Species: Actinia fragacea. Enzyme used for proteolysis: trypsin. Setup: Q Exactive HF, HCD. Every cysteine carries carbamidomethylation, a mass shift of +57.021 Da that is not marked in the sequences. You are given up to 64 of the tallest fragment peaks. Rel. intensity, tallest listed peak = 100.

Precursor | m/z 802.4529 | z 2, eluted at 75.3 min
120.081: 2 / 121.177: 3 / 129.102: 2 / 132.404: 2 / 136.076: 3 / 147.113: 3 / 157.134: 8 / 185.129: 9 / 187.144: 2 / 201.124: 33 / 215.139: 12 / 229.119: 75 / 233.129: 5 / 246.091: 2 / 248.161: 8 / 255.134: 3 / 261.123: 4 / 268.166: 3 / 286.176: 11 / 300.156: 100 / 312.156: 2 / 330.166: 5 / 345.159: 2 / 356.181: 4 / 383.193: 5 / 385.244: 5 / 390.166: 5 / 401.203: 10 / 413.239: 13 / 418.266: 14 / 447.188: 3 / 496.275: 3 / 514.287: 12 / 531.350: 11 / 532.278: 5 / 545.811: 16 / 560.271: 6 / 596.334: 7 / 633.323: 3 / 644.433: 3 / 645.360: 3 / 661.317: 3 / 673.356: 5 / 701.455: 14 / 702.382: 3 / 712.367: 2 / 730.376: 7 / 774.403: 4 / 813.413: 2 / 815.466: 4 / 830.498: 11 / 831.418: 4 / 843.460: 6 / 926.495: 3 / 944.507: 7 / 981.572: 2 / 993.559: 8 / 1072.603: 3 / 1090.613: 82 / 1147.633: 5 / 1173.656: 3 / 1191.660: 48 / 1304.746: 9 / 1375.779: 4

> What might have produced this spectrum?
* DLAITPYEGLLGITK (near certain)

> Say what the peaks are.
y1-H2O 129.102 | Y immonium 136.076 | y1 147.113 | internal LA-CO 157.134 | internal LA 185.129 | internal IT-CO 187.144 | a2 201.124 | internal IT 215.139 | b2 229.119 | internal PY-CO 233.129 | y2 248.161 | internal PY 261.123 | internal AIT-H2O 268.166 | internal AIT 286.176 | b3 300.156 | a4 385.244 | internal PYE 390.166 | b4 413.239 | y4 418.266 | internal PYEG 447.188 | b5-H2O 496.275 | b5 514.287 | y5 531.350 | y10²⁺ 545.811 | internal PYEGL 560.271 | y11²⁺ 596.334 | y6 644.433 | internal PYEGLL 673.356 | y7 701.455 | b7 774.403 | y8 830.498 | y9 993.559 | y10-H2O 1072.603 | y10 1090.613 | y11-H2O 1173.656 | y11 1191.660 | y12 1304.746 | y13 1375.779

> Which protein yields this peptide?
Uncharacterized protein LOC116298266 (LOC116298266, A0A6P8I4W3, Actinia tenebrosa), residues 487 to 501.

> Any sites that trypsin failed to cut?
No, none.